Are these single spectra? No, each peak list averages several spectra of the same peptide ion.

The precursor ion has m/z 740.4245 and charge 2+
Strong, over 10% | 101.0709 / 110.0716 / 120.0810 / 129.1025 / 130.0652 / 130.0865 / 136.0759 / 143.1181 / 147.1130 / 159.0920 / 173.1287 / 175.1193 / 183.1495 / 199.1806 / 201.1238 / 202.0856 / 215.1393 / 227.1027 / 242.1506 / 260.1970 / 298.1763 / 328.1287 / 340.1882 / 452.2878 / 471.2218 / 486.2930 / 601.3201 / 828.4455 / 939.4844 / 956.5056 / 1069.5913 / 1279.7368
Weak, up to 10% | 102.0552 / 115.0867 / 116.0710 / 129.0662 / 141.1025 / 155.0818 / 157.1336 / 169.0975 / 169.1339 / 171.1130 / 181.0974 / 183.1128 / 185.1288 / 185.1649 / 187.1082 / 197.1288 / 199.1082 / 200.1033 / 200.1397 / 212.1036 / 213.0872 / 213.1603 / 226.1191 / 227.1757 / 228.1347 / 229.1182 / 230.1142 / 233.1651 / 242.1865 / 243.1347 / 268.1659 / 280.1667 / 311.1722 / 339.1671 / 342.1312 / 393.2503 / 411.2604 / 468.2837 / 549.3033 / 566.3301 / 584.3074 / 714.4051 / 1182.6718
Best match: SLPLLQNLDPELK
Estimated confidence: 99%
Share of listed intensity explained: 47% | Cleavages seen: 10 of 12 | Order not shown by the fragments: S1-L2, P10-E11
Assigned peaks:
* 101.07 = imm. Q
* 102.06 = imm. E
* 129.10 = y1-18
* 130.09 = y1-17
* 147.11 = y1
* 173.13 = a2
* 183.11 = b2-18
* 201.12 = b2
* 242.19 = y2-18
* 260.20 = y2
* 280.17 = b3-18
* 298.18 = b3
* 340.19 = int. PEL
* 342.13 = int. DPE
* 393.25 = b4-18
* 411.26 = b4
* 452.29 = int. PLLQ
* 468.28 = y4-18
* 471.22 = int. QNLD
* 486.29 = y4
* 566.33 = int. PLLQN
* 601.32 = y5
* 714.41 = y6
* 828.45 = y7
* 939.48 = y8-17
* 956.51 = y8
* 1069.59 = y9
* 1182.67 = y10
* 1279.74 = y11

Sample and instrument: The sample comes from Escherichia coli. Ion dissociation was performed by HCD.